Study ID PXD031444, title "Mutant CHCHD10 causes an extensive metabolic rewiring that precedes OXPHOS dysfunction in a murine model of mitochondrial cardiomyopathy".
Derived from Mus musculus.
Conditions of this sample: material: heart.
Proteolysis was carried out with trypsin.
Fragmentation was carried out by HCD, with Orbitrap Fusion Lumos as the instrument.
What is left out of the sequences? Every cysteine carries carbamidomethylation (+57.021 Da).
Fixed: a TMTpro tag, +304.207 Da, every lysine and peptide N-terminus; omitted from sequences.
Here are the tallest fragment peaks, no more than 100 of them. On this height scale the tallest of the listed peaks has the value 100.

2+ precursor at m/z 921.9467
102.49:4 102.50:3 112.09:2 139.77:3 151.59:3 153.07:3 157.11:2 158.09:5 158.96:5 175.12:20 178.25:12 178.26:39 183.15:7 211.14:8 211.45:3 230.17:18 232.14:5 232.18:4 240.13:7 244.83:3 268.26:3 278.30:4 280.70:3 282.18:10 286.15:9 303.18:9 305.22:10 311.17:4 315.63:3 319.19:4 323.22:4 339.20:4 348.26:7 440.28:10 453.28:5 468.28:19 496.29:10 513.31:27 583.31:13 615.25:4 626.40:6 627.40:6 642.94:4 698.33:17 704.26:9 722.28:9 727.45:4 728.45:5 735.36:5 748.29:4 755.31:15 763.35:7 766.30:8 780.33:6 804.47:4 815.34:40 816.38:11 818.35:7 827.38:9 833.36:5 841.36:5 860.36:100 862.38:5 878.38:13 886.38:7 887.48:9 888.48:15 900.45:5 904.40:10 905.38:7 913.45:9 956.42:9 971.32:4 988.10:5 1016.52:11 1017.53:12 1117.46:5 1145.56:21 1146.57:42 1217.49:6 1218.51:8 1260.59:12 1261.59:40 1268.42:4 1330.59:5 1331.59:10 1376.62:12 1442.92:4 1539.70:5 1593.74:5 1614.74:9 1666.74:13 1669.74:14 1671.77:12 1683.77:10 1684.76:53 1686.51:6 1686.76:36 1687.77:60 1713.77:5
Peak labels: 175.12 y1 +R, 232.14 y2 +G, 303.18 y3 +A, 513.31 y5 +PI, 626.40 y6 +L, 727.45 y7 +T, 887.48 y8 +C, 1016.52 y9 +E, 1145.56 y10 +E, 1260.59 y11 +D, 468.28 b1 +Y, 583.31 b2 +D, 698.33 b3 +D, 827.38 b4 +E, 956.42 b5 +E, 1217.49 b7 +CT, 1330.59 b8 +L, 157.11 y1-H2O, 158.09 y1-NH3, 286.15 y3-NH3, 496.29 y5-NH3, 1593.74 b11-H2O, 440.28 a1, 282.18 PIA internal, 339.20 PIAG internal, 112.09 Imm-R-NH3, 305.22 intact tag, 1017.53 y9 iso1, 1218.51 b7 iso1
Likeliest peptide: YDDEECTLPIAGR, probability 99%
Modifications: only the fixed ones | Elemental formula: C72[13C]7H124N18[15N]2O28S | Calculated monoisotopic mass: 1841.8790 Da | Bond coverage: 11 of 12 | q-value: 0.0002 | Order not fixed by the main ion series: P9-I10